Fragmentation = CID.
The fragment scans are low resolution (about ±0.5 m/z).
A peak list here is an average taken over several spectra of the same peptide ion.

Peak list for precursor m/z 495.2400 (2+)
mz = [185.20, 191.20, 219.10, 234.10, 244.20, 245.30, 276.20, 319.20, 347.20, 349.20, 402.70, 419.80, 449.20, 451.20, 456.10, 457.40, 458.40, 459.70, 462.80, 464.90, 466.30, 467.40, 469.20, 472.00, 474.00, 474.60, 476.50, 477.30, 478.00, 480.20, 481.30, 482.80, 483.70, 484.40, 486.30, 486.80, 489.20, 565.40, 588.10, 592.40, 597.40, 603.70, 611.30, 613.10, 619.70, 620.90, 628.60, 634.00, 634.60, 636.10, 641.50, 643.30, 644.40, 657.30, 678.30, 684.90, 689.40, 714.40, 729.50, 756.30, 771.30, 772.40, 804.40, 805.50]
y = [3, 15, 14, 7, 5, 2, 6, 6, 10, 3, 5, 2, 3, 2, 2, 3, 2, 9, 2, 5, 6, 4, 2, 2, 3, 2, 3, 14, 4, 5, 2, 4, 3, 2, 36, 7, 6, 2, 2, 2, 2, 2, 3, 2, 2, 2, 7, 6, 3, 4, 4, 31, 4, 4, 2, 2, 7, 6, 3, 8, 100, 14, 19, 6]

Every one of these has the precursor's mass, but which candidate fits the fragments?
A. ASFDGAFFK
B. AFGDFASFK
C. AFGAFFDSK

AFGAFFDSK (C). Matches (b and y ions) = 2 for A, 5 for B and 11 for C.

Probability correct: 99%
Labelled peaks:
| m/z | ion |
|---|---|
| 771.30 | y7 |
| 486.30 | prec-H2O++ |
| 643.30 | y5 |
| 191.20 | a2 |
| 219.10 | b2 |
| 772.40 | y7 isotope |
| 347.20 | b4 |
| 459.70 | y8++ |
| 756.30 | b7 |
| 234.10 | y2 |
| 276.20 | b3 |
| 319.20 | a4 |
| 714.40 | y6 |
| 644.40 | y5 isotope |
| 349.20 | y3 |